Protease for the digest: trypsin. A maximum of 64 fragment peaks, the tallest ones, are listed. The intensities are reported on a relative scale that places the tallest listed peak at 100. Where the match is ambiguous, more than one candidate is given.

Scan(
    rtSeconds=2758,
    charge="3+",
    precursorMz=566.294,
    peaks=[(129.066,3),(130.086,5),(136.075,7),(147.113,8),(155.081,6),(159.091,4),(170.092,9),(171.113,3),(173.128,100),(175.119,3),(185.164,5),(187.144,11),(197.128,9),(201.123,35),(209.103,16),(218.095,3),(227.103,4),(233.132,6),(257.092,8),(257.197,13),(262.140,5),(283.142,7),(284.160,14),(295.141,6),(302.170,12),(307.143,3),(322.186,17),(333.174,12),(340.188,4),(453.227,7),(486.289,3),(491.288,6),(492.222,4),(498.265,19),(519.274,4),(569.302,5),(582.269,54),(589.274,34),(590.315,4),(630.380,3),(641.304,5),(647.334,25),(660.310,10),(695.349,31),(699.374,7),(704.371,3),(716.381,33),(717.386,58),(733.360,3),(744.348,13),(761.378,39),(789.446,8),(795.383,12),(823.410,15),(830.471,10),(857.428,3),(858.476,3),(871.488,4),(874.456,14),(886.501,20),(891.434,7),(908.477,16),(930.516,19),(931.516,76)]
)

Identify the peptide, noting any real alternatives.
- AHLMEIQINGGSIADK (99%)

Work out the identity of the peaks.
147.113 y1+, 262.140 y2+, 333.174 y3+, 590.315 y6+, 647.334 y7+, 761.378 y8+, 874.456 y9+, 209.103 b2+, 322.186 b3+, 453.227 b4+, 582.269 b5+, 695.349 b6+, 823.410 b7+, 130.086 y1-NH3+, 744.348 y8-NH3+, 857.428 y9-NH3+

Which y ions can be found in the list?
y1, y2, y3, y6, y7, y8 and y9.

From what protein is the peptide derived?
Large ribosomal subunit protein uL3 (SMACR_04198, A0A8S8ZHN6), residues 177 to 192.

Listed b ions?
b2, b3, b4, b5, b6 and b7.

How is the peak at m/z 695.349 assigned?
The peak at m/z 695.349 belongs to b6+, i.e. the first 6 residues (AHLMEI), charge 1+.